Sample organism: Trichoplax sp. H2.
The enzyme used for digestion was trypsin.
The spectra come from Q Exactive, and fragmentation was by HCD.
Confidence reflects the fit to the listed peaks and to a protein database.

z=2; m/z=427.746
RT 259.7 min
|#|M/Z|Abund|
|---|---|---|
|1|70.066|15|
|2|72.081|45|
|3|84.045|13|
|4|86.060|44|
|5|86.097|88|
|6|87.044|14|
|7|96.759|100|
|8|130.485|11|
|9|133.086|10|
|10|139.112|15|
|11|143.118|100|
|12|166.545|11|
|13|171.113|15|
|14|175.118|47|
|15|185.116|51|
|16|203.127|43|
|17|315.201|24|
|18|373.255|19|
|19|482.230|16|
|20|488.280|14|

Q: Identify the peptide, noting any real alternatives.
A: [-17.0265]-QRVDVVR
Conf.: 0.98
Competing matches: nothing close

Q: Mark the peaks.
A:
72.081  immonium V
84.045  a1
175.118  y1
373.255  y3
482.230  b4
488.280  y4

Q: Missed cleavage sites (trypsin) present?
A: Missed after R2; count 1.